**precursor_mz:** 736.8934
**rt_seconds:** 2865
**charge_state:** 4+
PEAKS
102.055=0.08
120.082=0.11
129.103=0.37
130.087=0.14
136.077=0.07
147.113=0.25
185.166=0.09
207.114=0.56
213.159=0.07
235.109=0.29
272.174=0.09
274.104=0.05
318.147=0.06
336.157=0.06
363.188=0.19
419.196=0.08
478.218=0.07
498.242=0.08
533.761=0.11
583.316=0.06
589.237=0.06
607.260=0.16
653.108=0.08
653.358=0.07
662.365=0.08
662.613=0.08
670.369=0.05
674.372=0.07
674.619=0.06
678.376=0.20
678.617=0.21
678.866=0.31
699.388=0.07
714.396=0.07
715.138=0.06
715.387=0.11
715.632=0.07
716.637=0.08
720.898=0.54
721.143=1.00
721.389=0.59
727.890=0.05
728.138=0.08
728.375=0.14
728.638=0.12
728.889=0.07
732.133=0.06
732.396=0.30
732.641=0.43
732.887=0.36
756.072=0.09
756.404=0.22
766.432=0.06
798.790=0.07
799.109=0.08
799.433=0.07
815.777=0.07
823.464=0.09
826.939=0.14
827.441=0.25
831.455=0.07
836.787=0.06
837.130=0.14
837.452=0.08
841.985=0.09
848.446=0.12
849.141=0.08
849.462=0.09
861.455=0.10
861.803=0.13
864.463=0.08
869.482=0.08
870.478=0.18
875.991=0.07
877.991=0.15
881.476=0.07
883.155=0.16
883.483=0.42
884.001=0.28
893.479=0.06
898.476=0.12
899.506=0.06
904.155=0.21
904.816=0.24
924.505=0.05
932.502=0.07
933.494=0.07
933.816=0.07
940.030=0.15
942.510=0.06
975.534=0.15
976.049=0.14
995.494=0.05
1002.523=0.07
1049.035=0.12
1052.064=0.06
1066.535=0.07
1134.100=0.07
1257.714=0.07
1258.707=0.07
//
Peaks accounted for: 147.113 (y1 +K) | 363.188 (y3 +SE) | 478.218 (y4 +D) | 607.260 (y5 +E) | 848.446 (y7 +LK) | 498.242 (y8 2+ +M[Oxidation]) | 533.761 (y9 2+ +A) | 583.316 (y15 3+) | 1052.064 (y18 2+ +LLE) | 756.072 (y19 3+ +Y) | 836.787 (y21 3+ +NK) | 870.478 (y22 3+ +T) | 653.108 (y22 4+) | 904.155 (y23 3+ +T) | 715.138 (y24 4+ +F) | 235.109 (b2 +SF) | 336.157 (b3 +T) | 826.939 (b14 2+) | 883.483 (b15 2+ +L) | 940.030 (b16 2+ +L) | 975.534 (b17 2+ +A) | 861.455 (b22 3+) | 933.494 (b24 3+ +SE) | 129.103 (y1-H2O) | 130.087 (y1-NH3) | 318.147 (b3-H2O) | 419.196 (b4-H2O) | 207.114 (a2) | 732.396 (p-H2O 4+) | 732.641 (p-NH3 4+) | 102.055 (imm(E)) | 120.082 (imm(F)) | 136.077 (imm(Y)) | 653.358 (y22 4+ 13C) | 715.387 (y24 4+ 13C) | 715.632 (y24 4+ 13C2) | 732.887 (p-NH3 4+ 13C) | 756.404 (y19 3+ 13C) | 827.441 (b14 2+ 13C)
Suggested sequence: SFTTNKYLLERGLELLAM[Oxidation]LKEDSEK (prob. 99%)
Modifications: oxidation on M18; Chemical formula: C130H214N32O43S; Mass error: +6.2 ppm; Intensity explained: 46%; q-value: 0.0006; Source protein: Adenylylsulfate reductase subunit A (SAMN02745219_03058, A0A1M6L506); Measured neutral mass: 2943.544 Da

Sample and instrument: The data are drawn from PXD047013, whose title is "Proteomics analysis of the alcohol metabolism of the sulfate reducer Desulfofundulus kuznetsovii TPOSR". Sample from Desulfofundulus sp. TPOSR. Sample details: strain: TPOSR (DSM 110707); genome: GCF_011393055.1; material: cells; treatment: lactate (20 mM) as electron donor; time: mid-exponential phase. Digestion of the proteins employed trypsin. Note that the data were acquired on Orbitrap Exploris 480 with HCD fragmentation.